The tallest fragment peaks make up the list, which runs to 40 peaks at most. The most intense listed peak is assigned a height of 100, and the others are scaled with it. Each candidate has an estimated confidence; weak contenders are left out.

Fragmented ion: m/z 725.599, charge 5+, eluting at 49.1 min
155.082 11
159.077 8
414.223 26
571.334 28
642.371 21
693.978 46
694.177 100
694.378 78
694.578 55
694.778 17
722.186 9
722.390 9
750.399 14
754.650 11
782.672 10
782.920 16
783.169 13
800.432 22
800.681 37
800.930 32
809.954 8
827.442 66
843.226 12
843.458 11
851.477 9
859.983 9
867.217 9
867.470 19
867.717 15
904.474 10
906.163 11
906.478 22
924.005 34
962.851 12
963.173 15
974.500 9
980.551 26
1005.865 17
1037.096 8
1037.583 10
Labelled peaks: {"b2": 159.08, "y5": 571.33, "y6": 642.37, "y33^5": 693.98, "y33^5 M+1": 694.18, "y33^5 M+2": 694.38, "y33^5 M+3": 694.58, "p-NH3^5": 722.19, "p-NH3^5 M+1": 722.39, "b17^2": 782.92, "y27^3": 962.85}
Matches:
* TGPGIAIQAVAEGKEAAISIERYLEGEDLAGNRPK (uncertain)

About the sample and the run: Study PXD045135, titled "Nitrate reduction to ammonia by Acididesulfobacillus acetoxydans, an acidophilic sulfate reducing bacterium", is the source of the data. Sample from Acididesulfobacillus acetoxydans. Recorded for this sample: strain: DSM 29876; material: cells; medium: anoxic basal medium with glycerol and yeast extract; time: mid-exponential phase; treatment: sulfate as electron acceptor (20 mM sulfate). Proteins were proteolysed with trypsin. Mass spectrometer: Orbitrap Exploris 480. Fragmentation method: HCD.